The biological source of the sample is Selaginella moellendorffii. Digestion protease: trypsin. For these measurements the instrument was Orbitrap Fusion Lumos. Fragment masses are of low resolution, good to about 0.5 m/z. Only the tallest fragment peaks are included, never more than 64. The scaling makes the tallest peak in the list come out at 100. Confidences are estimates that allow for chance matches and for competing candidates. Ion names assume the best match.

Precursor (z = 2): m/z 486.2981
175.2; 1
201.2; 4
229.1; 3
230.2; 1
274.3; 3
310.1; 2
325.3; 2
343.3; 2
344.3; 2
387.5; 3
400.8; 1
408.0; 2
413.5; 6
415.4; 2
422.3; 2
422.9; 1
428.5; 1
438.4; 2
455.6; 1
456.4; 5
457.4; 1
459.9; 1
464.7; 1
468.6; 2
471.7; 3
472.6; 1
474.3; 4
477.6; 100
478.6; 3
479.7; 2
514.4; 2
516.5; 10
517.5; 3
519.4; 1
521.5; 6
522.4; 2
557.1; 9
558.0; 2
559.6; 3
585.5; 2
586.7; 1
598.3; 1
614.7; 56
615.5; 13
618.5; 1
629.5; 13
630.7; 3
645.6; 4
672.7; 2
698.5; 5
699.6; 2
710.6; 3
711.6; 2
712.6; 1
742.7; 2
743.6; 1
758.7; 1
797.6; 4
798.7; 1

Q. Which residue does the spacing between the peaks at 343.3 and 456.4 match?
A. For a gap of 113.1, the match is leucine or isoleucine (L/I), with residue mass 113.1.

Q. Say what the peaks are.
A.
* 274.3 = y2
* 387.5 = y3
* 516.5 = y4
* 629.5 = y5
* 742.7 = y6
* 343.3 = b4
* 456.4 = b5
* 585.5 = b6
* 698.5 = b7
* 797.6 = b8
* 325.3 = b4-18
* 438.4 = b5-18
* 477.6 = precursor-18(2+)
* 457.4 = b5 isotope
* 517.5 = y4 isotope
* 630.7 = y5 isotope
* 699.6 = b7 isotope
* 743.6 = y6 isotope
* 798.7 = b8 isotope

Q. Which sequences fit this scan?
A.
* AGTLLELVR (firm)